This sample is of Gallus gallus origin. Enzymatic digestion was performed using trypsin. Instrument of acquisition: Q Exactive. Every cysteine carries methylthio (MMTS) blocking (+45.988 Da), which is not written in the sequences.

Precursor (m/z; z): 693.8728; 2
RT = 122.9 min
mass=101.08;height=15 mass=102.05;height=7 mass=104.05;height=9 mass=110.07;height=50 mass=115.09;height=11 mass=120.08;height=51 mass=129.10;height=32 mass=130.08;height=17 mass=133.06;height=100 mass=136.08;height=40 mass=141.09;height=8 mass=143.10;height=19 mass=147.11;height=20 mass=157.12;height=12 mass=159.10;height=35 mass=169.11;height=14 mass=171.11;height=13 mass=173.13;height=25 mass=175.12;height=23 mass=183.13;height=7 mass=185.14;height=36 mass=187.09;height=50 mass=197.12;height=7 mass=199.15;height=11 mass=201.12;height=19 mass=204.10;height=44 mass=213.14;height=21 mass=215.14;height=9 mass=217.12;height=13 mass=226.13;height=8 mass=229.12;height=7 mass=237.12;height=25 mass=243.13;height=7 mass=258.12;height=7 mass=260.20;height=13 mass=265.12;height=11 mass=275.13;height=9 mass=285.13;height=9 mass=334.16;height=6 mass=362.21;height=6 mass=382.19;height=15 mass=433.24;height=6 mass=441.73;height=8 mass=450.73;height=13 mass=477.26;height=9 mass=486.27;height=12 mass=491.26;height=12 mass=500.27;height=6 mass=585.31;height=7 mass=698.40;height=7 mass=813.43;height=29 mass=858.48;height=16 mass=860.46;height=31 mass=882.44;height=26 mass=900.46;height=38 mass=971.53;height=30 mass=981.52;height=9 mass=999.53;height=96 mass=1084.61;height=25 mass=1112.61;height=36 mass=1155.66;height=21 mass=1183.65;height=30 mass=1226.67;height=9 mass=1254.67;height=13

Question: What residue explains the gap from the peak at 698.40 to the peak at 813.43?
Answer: Peak-to-peak difference 115.03; matches aspartate (D), residue mass 115.03.

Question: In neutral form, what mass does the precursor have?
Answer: Neutral mass = 2 × (m/z − 1.00728) = 1385.731 Da.

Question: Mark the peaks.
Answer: 133.06 y1; 999.53 b8; 204.10 y2; 900.46 b7; 1112.61 b9; 1183.65 b10; 971.53 a8; 813.43 b6; 882.44 b7-18; 1084.61 a9; 1155.66 a10; 450.73 b7^2; 1254.67 b11; 491.26 b8-18^2; 981.52 b8-18; 275.13 y3; 441.73 b7-18^2; 585.31 b4; 698.40 b5; 500.27 b8^2

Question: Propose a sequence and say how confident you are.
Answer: LREWIDSVLAAN (confident)

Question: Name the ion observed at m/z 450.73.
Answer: Ion b7^2 is the peak at m/z 450.73: the first 7 residues (LREWIDS), charge 2+.

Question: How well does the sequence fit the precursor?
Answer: The m/z calculates to 693.8724, so the error is +0.5 ppm.

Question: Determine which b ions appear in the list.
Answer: b4, b5, b6, b7, b8, b9, b10 and b11.